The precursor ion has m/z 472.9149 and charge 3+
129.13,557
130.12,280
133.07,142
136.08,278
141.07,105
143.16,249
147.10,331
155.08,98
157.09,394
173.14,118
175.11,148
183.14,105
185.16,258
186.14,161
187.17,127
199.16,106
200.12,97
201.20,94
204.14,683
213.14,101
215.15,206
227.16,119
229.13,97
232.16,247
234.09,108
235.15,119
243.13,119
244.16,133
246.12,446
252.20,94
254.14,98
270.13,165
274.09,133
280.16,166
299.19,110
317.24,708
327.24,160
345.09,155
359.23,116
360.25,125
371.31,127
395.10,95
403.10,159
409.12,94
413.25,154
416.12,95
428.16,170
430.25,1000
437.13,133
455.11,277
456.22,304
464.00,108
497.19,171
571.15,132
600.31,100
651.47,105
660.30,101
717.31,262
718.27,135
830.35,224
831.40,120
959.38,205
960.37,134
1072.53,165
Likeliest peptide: IAC[+57.0215]LELGYHNVK
Match probability: 99%
Lower-ranked matches: none found
Chemical formula: C63H101N17O18S
Ion assignments:
129.13,y1-H2O
136.08,imm Y
147.10,y1
157.09,a2
185.16,b2
229.13,y2-NH3
246.12,y2
317.24,a3
345.09,b3
359.23,y6^2+
360.25,y3
497.19,y4
660.30,y5
717.31,y6
718.27,y6 isotope
830.35,y7
831.40,y7 isotope
959.38,y8
960.37,y8 isotope
1072.53,y9

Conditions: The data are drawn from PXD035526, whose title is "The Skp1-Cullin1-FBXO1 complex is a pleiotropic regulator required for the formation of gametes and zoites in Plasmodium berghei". Sample: Plasmodium berghei anka. Recorded for this sample: strain: ANKA; extract: anti-HA co-immunoprecipitation. Expect fragment mass errors of up to 0.5 m/z.